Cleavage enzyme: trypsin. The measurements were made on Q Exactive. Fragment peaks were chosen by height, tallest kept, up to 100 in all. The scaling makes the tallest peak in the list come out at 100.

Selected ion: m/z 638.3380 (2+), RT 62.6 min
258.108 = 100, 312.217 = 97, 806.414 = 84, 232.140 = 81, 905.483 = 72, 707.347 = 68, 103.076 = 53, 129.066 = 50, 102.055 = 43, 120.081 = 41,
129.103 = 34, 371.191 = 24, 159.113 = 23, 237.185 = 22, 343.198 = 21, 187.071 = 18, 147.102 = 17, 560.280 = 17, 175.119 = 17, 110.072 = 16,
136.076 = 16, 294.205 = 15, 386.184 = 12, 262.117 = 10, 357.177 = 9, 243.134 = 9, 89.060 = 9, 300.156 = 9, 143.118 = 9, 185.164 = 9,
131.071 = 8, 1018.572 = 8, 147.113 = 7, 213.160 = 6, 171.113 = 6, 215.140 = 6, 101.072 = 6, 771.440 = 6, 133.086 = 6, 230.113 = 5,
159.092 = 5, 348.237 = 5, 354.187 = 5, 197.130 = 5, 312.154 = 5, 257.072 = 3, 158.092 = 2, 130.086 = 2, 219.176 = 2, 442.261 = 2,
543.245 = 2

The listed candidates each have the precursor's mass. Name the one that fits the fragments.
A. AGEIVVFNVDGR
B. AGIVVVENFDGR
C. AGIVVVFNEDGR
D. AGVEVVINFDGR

Answer: A
Ion types: b and y; matched: 10 for A, 3 for B, 3 for C and 4 for D.

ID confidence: high
Matched peaks:
- a2, 101.072
- imm E, 102.055
- imm F, 120.081
- b2, 129.066
- y1-NH3, 158.092
- y1, 175.119
- int(IV-CO), 185.164
- int(GE), 187.071
- int(IV), 213.160
- int(EI-CO), 215.140
- a3, 230.113
- y2, 232.140
- int(EI), 243.134
- b3, 258.108
- int(FN), 262.117
- int(GEI), 300.156
- a4, 343.198
- b4, 371.191
- y5, 560.280
- y6, 707.347
- y7, 806.414
- y8, 905.483
- y9, 1018.572